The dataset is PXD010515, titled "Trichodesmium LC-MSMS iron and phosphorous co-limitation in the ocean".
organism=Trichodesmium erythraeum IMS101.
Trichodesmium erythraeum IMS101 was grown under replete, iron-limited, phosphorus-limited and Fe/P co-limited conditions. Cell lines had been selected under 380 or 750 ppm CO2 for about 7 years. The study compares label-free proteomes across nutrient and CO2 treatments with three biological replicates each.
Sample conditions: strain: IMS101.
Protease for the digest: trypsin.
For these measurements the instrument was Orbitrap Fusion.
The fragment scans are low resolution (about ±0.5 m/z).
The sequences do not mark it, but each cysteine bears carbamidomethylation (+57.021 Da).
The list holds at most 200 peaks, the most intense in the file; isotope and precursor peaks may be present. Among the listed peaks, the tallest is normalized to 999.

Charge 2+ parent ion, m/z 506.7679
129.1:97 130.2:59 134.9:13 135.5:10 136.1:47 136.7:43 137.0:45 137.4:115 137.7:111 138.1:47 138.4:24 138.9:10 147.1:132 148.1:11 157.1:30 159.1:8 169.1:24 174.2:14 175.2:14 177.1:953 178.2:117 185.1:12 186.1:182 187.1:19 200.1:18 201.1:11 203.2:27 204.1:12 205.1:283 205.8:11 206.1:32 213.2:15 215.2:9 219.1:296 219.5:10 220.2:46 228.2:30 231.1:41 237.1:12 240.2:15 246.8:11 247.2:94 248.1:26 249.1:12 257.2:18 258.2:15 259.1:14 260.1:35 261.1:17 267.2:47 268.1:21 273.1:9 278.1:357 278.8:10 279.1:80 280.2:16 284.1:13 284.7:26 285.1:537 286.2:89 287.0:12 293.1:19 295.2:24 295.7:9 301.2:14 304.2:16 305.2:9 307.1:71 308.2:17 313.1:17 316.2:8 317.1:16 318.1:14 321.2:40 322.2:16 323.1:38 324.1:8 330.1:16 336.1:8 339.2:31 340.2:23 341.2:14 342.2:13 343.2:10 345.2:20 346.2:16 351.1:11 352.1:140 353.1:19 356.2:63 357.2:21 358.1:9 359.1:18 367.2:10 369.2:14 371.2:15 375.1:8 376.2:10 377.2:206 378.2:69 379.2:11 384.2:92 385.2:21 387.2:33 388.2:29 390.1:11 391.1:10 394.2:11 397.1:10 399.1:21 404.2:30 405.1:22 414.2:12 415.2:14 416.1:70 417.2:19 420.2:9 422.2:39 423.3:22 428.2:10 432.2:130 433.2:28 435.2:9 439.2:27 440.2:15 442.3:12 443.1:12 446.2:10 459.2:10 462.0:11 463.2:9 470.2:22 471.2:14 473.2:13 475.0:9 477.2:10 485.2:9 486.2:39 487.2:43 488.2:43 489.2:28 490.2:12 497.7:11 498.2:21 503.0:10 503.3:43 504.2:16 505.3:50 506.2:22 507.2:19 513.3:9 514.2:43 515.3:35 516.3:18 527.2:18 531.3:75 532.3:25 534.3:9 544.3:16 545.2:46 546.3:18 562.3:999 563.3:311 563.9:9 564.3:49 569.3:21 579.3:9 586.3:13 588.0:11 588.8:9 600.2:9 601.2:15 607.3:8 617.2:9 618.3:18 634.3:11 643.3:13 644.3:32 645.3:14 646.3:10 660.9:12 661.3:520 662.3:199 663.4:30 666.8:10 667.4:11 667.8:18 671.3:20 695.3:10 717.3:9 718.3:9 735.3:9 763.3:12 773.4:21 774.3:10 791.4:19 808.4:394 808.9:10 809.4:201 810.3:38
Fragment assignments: y1-H2O (129.1) | y1 (147.1) | a2 (177.1) | b2 (205.1) | y2-H2O (260.1) | y2 (278.1) | b3 (352.1) | b3 iso1 (353.1) | y3 (377.2) | y3 iso1 (378.2) | y4-NH3 (488.2) | y5-NH3 (545.2) | y5-NH3 iso1 (546.3) | y5 (562.3) | y5 iso1 (563.3) | y6-NH3 (644.3) | y6-NH3 iso1 (645.3) | y6 (661.3) | y6 iso1 (662.3) | y7 (808.4)
Peptide: GFFVGQVMK, confident, 99%
PTMs: none; Explained intensity: 48%; Cleavages seen: 6 of 8; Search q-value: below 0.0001; Order not shown by the fragments: G1-F2, G5-Q6